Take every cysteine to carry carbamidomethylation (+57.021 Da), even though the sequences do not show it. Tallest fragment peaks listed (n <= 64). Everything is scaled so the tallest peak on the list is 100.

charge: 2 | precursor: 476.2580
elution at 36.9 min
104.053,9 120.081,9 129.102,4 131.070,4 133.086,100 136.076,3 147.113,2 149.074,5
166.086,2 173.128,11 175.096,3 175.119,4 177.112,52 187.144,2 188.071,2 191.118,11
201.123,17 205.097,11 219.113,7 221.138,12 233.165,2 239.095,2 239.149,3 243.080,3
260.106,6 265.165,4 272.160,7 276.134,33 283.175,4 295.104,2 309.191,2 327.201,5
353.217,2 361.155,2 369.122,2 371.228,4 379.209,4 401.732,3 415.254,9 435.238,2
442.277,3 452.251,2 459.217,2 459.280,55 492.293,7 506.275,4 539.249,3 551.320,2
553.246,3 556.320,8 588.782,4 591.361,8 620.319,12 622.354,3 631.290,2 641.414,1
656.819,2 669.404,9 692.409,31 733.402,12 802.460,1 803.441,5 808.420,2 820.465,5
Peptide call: AFLNAIM[Oxidation]R (90%)
Calculated mass: 950.5008 Da; Error: +0.7 ppm; Share of listed intensity explained: 16%; Backbone bonds with an ion: 5 of 7; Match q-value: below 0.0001; Observed mass: 950.501 Da; Stretches of unproven order: A1-F2, I6-M7
Peak identities:
104.053,9 [immonium M] 120.081,9 [immonium F] 129.102,4 [?] 131.070,4 [?] 133.086,100 [?] 136.076,3 [?] 147.113,2 [?] 149.074,5 [?]
166.086,2 [?] 173.128,11 [?] 175.096,3 [?] 175.119,4 [y1] 177.112,52 [?] 187.144,2 [?] 188.071,2 [?] 191.118,11 [a2]
201.123,17 [?] 205.097,11 [?] 219.113,7 [b2] 221.138,12 [?] 233.165,2 [?] 239.095,2 [?] 239.149,3 [?] 243.080,3 [?]
260.106,6 [?] 265.165,4 [?] 272.160,7 [?] 276.134,33 [?] 283.175,4 [?] 295.104,2 [?] 309.191,2 [?] 327.201,5 [?]
353.217,2 [?] 361.155,2 [?] 369.122,2 [?] 371.228,4 [?] 379.209,4 [?] 401.732,3 [?] 415.254,9 [?] 435.238,2 [y3]
442.277,3 [y4-CH4SO] 452.251,2 [?] 459.217,2 [?] 459.280,55 [?] 492.293,7 [?] 506.275,4 [y4] 539.249,3 [?] 551.320,2 [?]
553.246,3 [?] 556.320,8 [y5-CH4SO] 588.782,4 [?] 591.361,8 [?] 620.319,12 [y5] 622.354,3 [?] 631.290,2 [?] 641.414,1 [?]
656.819,2 [?] 669.404,9 [y6-CH4SO] 692.409,31 [?] 733.402,12 [y6] 802.460,1 [?] 803.441,5 [?] 808.420,2 [?] 820.465,5 [?]

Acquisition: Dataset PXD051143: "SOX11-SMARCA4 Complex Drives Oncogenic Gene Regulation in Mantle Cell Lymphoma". The sample is from Homo sapiens. Recorded for this sample: strain: JVM2; material: nuclear protein extract; genotype: BioID2 only (control); treatment: doxycycline 0.1 ug/mL and biotin 50 uM; time: 24 h; extract: streptavidin pull-down of biotinylated proteins. Digested with trypsin. Peptides were fragmented with HCD and the spectra were recorded on Orbitrap Fusion Lumos.